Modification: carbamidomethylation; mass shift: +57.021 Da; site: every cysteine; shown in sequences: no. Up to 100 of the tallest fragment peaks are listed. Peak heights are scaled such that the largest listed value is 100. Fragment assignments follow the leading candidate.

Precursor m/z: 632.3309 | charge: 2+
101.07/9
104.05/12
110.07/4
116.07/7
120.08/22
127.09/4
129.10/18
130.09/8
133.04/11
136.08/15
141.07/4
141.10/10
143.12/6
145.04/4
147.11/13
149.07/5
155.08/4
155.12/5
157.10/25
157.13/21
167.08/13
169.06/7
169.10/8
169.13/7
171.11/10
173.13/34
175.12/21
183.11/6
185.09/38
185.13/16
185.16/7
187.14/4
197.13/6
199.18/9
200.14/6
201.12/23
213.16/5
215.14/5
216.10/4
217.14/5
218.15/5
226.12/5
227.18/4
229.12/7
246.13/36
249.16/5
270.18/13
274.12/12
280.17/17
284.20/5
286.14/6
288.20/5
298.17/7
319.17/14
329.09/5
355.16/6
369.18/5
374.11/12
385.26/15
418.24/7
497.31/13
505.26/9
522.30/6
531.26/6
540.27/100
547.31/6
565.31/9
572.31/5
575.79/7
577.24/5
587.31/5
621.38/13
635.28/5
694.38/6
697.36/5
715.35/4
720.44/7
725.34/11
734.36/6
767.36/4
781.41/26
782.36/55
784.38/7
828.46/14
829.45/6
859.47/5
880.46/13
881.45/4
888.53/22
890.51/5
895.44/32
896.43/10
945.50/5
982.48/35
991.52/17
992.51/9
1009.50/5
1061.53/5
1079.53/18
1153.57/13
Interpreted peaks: imm. F = 120.08, imm. C(cam) = 133.04, a2 = 157.13, y1 = 175.12, b2 = 185.13, internal-PSL-18 = 280.17, internal-PSL = 298.17, y3 = 319.17, y4 = 418.24, y10-18^2 = 531.26, y10^2 = 540.27, y5 = 565.31, y11^2 = 575.79, y6 = 725.34, y7 = 782.36, y8 = 895.44, y9 = 982.48, y10-18 = 1061.53, y10 = 1079.53
Candidate: LAPSLGCFVGSR, probability 0.99
Molecular formula: C55H90N16O16S | Theoretical neutral mass: 1262.6441 Da | Error: +2.5 ppm | Bond coverage: 10 of 11 | Measured neutral mass: 1262.647 Da

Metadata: Sample species: Homo sapiens. Recorded for this sample: material: peripheral blood mononuclear cell nuclear extract; treatment: none (nuclear proteome); extract: nuclear extract, FASP digest; method: label-free, SAX fractionation; fraction: SAX pH 11. MS2 fragmentation method: HCD.